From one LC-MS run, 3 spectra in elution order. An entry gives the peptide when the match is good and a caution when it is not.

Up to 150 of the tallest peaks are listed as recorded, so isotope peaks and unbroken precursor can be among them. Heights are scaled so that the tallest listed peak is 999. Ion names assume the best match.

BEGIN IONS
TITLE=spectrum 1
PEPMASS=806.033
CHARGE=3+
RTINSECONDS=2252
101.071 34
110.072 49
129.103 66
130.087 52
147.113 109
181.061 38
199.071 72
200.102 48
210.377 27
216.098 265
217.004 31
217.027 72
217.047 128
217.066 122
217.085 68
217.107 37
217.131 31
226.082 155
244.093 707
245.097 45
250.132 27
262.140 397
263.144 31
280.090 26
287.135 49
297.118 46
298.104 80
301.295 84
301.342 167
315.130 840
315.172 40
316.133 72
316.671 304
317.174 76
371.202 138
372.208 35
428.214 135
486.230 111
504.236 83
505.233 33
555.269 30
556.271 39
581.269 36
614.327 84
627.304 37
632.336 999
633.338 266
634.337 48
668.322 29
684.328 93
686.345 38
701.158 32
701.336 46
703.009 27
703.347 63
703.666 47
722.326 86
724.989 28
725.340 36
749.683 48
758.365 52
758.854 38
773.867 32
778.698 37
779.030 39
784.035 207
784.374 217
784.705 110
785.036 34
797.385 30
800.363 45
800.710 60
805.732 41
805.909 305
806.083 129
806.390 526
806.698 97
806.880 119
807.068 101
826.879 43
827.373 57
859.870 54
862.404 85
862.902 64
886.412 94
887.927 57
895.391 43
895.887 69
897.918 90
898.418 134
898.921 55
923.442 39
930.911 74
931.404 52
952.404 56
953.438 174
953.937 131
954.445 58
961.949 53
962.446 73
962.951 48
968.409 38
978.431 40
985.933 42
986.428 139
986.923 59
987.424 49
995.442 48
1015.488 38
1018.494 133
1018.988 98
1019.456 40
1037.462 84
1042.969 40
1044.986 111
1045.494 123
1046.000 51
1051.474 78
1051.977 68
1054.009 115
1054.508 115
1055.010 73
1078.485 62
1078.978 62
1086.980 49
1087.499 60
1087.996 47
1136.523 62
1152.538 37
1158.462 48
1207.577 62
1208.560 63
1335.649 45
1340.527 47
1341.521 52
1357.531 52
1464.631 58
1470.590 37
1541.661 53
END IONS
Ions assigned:
147.113 y(1)
262.140 y(2)
632.336 y(5)
316.671 y(5)++
895.391 y(7)
952.404 y(8)
859.870 y(15)++
930.911 y(17)++
1051.474 y(19)++
244.093 b(2)
315.130 b(3)
428.214 b(4)
556.271 b(5)
627.304 b(6)
1037.462 b(10)
1136.523 b(11)
1207.577 b(12)
668.322 b(13)++
129.103 y(1)-H2O
130.087 y(1)-NH3
614.327 y(5)-H2O
985.933 y(18)-H2O++
986.428 y(18)-NH3++
1042.969 y(19)-NH3++
1078.485 y(20)-NH3++
226.082 b(2)-H2O
297.118 b(3)-H2O
298.104 b(3)-NH3
1019.456 b(10)-H2O
216.098 a(2)
287.135 a(3)
800.363 prec-NH3+++
200.102 internal QA
371.202 internal RVD
486.230 internal RVDD
101.071 imm Q
110.072 imm H
245.097 b(2) M+1
263.144 y(2) M+1
316.133 b(3) M+1
317.174 y(5)++ M+1
372.208 internal RVD M+1
633.338 y(5) M+1
634.337 y(5) M+2
986.923 y(18)-NH3++ M+1
987.424 y(18)-NH3++ M+2
1051.977 y(19)++ M+1
1078.978 y(20)-NH3++ M+1
Rank 1: NEAIQAAHDSVAQEGQC[Dioxidation]RVDDK, probability 0.80 / another sequence or form, probability 0.20
Measured neutral mass: 2415.077 Da

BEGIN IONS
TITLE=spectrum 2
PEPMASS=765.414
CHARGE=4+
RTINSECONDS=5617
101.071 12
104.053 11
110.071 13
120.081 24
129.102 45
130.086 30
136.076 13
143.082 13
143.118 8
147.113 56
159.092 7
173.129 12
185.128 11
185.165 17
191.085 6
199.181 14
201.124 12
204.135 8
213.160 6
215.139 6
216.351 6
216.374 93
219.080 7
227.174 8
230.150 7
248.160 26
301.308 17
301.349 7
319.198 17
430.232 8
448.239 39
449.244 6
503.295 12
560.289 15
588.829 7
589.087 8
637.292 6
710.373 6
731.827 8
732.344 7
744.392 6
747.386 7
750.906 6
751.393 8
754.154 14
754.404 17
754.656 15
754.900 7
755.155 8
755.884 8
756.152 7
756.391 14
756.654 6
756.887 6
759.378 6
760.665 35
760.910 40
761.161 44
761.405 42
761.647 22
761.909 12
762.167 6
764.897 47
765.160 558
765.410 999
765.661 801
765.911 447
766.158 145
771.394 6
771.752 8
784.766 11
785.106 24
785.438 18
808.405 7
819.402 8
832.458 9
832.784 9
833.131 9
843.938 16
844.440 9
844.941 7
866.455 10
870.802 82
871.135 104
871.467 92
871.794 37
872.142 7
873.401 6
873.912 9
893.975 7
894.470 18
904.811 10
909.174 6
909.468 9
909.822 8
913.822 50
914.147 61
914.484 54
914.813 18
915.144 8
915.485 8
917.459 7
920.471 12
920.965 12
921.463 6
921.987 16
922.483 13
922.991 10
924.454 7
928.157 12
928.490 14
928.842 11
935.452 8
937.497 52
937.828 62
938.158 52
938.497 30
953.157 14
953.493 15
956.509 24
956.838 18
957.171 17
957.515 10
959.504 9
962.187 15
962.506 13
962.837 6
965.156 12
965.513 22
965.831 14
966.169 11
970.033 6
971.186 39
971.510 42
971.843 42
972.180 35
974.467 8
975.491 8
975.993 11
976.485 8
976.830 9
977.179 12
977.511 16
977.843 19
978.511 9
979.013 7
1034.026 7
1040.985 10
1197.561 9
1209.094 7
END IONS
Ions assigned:
147.113 y(1)
248.160 y(2)
319.198 y(3)
448.239 y(4)
747.386 y(7)
970.033 y(20)++
784.766 y(23)+++
185.128 b(2)
560.289 b(10)++
744.392 b(14)++
843.938 b(17)++
921.987 b(19)++
832.458 b(25)+++
870.802 b(26)+++
913.822 b(27)+++
937.497 b(28)+++
971.186 b(29)+++
129.102 y(1)-H2O
130.086 y(1)-NH3
230.150 y(2)-H2O
430.232 y(4)-H2O
771.394 b(15)-NH3++
760.665 prec-H2O++++
760.910 prec-NH3++++
765.160 prec++++
101.071 imm Q
104.053 imm M
120.081 imm F
449.244 y(4) M+1
761.161 prec-NH3++++ M+1
761.405 prec-NH3++++ M+2
765.410 prec++++ M+1
765.661 prec++++ M+2
765.911 prec++++ M+3
785.106 y(23)+++ M+1
785.438 y(23)+++ M+2
844.440 b(17)++ M+1
844.941 b(17)++ M+2
871.135 b(26)+++ M+1
871.467 b(26)+++ M+2
871.794 b(26)+++ M+3
922.483 b(19)++ M+1
922.991 b(19)++ M+2
937.828 b(28)+++ M+1
938.158 b(28)+++ M+2
938.497 b(28)+++ M+3
Rank 1: IAMGAFDRTRPTVAAGAVGLAQRALDEATK selected as M+1, probability 0.90
Formula: C131H221N41O41S; Measured neutral mass: 3057.627 Da (M+1 peak)

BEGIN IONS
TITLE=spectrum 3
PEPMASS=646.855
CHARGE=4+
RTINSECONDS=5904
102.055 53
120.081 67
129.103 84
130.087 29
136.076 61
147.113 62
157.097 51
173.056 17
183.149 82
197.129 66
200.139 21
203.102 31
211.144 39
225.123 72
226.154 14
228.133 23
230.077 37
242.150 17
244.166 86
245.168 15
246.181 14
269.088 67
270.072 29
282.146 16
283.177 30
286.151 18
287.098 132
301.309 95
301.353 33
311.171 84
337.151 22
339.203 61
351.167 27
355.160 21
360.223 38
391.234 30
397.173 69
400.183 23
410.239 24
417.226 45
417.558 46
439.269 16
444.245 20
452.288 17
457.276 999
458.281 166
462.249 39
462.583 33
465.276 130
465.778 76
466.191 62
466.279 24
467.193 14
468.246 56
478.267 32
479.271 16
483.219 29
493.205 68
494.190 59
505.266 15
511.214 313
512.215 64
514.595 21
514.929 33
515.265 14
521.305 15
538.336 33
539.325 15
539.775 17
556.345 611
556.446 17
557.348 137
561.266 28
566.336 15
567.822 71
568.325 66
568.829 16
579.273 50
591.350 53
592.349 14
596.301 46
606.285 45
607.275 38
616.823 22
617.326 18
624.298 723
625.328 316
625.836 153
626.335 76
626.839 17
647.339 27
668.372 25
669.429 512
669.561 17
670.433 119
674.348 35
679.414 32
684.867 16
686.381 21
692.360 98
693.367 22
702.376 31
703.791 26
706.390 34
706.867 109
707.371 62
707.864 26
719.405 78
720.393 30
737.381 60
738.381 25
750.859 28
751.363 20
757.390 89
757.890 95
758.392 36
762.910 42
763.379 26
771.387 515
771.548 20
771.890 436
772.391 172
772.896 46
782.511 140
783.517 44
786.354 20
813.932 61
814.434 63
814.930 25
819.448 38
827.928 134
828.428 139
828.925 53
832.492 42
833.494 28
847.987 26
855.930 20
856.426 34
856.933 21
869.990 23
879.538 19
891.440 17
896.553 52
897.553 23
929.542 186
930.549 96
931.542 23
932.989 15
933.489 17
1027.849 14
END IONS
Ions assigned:
147.113 y(1)
244.166 y(2)
391.234 y(3)
478.267 y(4)
591.350 y(5)
719.405 y(6)
832.492 y(7)
929.542 y(8)
465.276 y(8)++
286.151 b(2)
567.822 b(9)++
417.226 b(10)+++
706.867 b(11)++
771.387 b(12)++
514.595 b(12)+++
827.928 b(13)++
129.103 y(1)-H2O
130.087 y(1)-NH3
226.154 y(2)-H2O
702.376 y(6)-NH3
616.823 b(10)-NH3++
339.203 internal PLQ
452.288 internal LPLQ
102.055 imm E
120.081 imm F
136.076 imm Y
245.168 y(2) M+1
417.558 b(10)+++ M+1
465.778 y(8)++ M+1
466.279 y(8)++ M+2
479.271 y(4) M+1
514.929 b(12)+++ M+1
515.265 b(12)+++ M+2
568.325 b(9)++ M+1
568.829 b(9)++ M+2
592.349 y(5) M+1
617.326 b(10)-NH3++ M+1
707.371 b(11)++ M+1
771.890 b(12)++ M+1
772.391 b(12)++ M+2
772.896 b(12)++ M+3
828.428 b(13)++ M+1
828.925 b(13)++ M+2
833.494 y(7) M+1
930.549 y(8) M+1
Rank 1: RETRILHIDDYELPLQLSFPK selected as M+1, probability 0.99
Formula: C118H187N31O34; Measured neutral mass: 2583.391 Da (M+1 peak)

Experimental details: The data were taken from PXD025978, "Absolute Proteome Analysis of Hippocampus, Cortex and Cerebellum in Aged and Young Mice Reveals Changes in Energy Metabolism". Organism(s): Mus musculus. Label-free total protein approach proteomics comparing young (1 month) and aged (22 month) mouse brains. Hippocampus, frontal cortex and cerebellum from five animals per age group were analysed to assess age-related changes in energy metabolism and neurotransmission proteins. The sample: strain: C57BL/10J; extract: SDS lysate, MED FASP LysC and trypsin digest. enzyme=trypsin. Instrument: Q Exactive HF, HCD.